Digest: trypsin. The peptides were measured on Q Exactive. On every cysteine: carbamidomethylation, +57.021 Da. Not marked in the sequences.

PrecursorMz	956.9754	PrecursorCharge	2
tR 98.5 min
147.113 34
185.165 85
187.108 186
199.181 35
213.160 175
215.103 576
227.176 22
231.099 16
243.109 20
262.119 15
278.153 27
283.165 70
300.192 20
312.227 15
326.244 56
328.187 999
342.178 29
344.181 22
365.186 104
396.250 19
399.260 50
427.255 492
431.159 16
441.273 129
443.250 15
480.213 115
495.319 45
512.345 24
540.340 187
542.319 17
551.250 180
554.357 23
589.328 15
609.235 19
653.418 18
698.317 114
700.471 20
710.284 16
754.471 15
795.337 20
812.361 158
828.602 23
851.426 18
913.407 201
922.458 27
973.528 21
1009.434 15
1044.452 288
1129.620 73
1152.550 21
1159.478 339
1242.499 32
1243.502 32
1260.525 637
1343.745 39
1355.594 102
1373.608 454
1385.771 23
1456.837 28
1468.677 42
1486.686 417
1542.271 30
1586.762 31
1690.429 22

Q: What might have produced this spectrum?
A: DVLVLLTDMTNFADSMK - high, 95%

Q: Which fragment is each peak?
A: y1 (147.113); VL-CO internal (185.165); a2 (187.108); LL-CO internal (199.181); VL internal (213.160); b2 (215.103); LL internal (227.176); NF internal (262.119); y2 (278.153); a3 (300.192); VLV internal (312.227); LVL internal (326.244); b3 (328.187); y3 (365.186); a4 (399.260); b4 (427.255); LLTD internal (443.250); y4 (480.213); a5 (512.345); b5 (540.340); y5 (551.250); b6 (653.418); y6 (698.317); b7 (754.471); y7-NH3 (795.337); y7 (812.361); y8 (913.407); y9 (1044.452); y10 (1159.478); y11-NH3 (1243.502); y11 (1260.525); y12-H2O (1355.594); y12 (1373.608); y13-H2O (1468.677); y13 (1486.686)